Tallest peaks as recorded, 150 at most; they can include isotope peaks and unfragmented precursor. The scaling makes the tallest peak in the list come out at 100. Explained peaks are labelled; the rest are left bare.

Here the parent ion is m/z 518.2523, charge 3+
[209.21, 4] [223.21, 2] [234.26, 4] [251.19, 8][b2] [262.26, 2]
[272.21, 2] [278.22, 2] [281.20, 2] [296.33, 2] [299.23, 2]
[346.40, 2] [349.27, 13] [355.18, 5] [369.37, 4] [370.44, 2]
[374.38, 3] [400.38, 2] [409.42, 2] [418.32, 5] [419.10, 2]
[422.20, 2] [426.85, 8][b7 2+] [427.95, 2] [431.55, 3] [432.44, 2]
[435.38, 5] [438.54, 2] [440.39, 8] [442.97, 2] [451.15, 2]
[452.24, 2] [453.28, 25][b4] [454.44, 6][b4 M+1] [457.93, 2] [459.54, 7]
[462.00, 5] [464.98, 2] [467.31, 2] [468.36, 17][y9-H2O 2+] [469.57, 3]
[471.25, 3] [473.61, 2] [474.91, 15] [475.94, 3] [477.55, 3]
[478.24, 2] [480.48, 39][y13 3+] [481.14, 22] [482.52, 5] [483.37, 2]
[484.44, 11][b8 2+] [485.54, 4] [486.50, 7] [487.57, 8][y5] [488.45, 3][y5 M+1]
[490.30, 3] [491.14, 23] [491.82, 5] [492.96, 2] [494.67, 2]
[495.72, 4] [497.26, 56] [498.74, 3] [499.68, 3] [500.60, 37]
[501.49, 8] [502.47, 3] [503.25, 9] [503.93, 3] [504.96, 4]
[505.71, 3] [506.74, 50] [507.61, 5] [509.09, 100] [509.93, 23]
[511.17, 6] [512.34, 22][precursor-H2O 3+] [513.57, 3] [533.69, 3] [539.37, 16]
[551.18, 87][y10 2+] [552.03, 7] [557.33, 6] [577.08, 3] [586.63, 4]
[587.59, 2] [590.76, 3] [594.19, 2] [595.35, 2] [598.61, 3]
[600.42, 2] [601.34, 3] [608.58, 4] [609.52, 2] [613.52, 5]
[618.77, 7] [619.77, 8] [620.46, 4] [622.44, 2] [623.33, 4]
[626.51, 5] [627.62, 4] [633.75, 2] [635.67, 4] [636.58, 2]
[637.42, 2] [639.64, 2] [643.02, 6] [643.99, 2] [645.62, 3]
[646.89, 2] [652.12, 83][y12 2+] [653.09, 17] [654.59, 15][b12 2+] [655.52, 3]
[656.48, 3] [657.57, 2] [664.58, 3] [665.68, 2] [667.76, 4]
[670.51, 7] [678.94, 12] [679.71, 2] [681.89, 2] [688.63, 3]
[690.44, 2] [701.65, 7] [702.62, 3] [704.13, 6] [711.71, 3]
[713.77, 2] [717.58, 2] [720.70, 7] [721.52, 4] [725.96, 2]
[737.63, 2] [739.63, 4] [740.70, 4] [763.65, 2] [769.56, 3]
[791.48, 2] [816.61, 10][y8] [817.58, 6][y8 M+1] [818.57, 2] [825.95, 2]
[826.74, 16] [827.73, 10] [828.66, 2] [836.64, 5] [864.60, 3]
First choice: LHSDM[+15.9949]HDDVLGAVK
Estimated confidence: very strong, 99%
Close rivals: n/a
Chemical formula: C65H105N19O23S
Explained intensity: 30%
Bond coverage: 8 of 13
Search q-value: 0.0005
Measured neutral mass: 1551.735 Da

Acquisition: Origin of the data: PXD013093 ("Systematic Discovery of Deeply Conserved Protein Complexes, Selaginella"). The sample was sourced from Selaginella moellendorffii. The protease used was trypsin. Analysis was carried out on Orbitrap Fusion Lumos. Fragments were measured at unit resolution, so match them within 0.5 m/z.